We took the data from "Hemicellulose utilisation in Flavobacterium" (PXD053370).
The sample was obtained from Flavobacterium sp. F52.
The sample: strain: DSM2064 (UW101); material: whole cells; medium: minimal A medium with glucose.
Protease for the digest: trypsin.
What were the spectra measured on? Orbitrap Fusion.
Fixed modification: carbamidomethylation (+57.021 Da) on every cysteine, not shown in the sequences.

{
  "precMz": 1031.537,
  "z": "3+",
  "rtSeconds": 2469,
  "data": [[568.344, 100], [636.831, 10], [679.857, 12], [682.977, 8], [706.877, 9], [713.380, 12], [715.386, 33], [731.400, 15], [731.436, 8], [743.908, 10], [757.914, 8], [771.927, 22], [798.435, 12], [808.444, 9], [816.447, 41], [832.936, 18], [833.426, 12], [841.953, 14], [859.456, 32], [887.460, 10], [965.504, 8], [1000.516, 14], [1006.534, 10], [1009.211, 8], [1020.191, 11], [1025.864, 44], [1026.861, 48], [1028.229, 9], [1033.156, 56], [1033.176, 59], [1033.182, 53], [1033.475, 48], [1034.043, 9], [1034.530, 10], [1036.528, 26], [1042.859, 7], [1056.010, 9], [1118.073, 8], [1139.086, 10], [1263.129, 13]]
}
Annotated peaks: y5+ at 568.344; b13++ at 679.857; b14-NH3++ at 706.877; b14++ at 715.386; y6+ at 731.400; b15++ at 771.927; b8-H2O+ at 798.435; b8+ at 816.447; b17-H2O++ at 841.953; y7+ at 859.456; b20++ at 1000.516; y8+ at 1006.534; precursor-NH3+++ at 1025.864; y21++ at 1139.086; b24++ at 1263.129
ID: GKLTDTTVPAFNIAIASNNASFQYPNLPK (prob. 90%)
Elemental formula: C140H218N36O43 | Bonds covered: 9 of 28 | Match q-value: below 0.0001 | Measured neutral mass: 3091.589 Da